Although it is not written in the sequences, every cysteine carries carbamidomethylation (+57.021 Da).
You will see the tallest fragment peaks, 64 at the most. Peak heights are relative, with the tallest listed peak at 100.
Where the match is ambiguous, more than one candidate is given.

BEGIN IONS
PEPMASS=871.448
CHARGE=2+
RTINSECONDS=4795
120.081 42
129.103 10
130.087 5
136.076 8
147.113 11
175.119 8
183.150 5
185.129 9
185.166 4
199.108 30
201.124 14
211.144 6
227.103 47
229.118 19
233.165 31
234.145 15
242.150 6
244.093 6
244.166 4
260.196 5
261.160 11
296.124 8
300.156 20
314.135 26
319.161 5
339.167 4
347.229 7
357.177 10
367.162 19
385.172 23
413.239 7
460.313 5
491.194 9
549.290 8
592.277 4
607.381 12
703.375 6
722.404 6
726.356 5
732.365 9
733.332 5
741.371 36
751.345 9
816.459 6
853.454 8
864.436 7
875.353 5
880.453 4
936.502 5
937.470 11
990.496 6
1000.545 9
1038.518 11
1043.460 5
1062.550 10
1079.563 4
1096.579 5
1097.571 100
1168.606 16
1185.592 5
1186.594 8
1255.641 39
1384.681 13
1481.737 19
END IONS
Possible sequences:
#1 LFPESAPFMDFLLSK (high, 99%)
Mods: none
Elemental formula: C84H124N16O22S
Matched intensity: 69%
Cleavages seen: 12 of 14
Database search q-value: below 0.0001
Source protein: DUF4810 domain-containing protein (GPY51_09300, A0A6L9JI22)
Location: 99-113
Marked peaks: 147.113 -> y_1 +K; 234.145 -> y_2 +S; 347.229 -> y_3 +L; 460.313 -> y_4 +L; 607.381 -> y_5 +F; 722.404 -> y_6 +D; 853.454 -> y_7 +M; 1097.571 -> y_9 +PF; 549.290 -> y_9(2+); 1168.606 -> y_10 +A; 1255.641 -> y_11 +S; 1384.681 -> y_12 +E; 1481.737 -> y_13 +P; 741.371 -> y_13(2+); 261.160 -> b_2 +LF; 129.103 -> y_1-H2O; 130.087 -> y_1-NH3; 1079.563 -> y_9-H2O; 732.365 -> y_13-H2O(2+); 233.165 -> a_2; 199.108 -> int. PE-CO; 201.124 -> int. LS; 227.103 -> int. PE; 296.124 -> int. PES-H2O; 314.135 -> int. PES; 385.172 -> int. PESA; 491.194 -> int. PFMD; 751.345 -> int. PFMDFL; 120.081 -> immonium F
Further peaks fit a co-eluting peptide: DLALVEINPLVITTQGDLICLDGK (3+), giving 229.118 -> b_2; 300.156 -> b_3; 319.161 -> y_3; 413.239 -> b_4; 592.277 -> y_5; 990.496 -> y_9

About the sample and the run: The sample was taken from Photorhabdus laumondii. The peptides come from proteins digested with trypsin. The spectra were recorded on Q Exactive.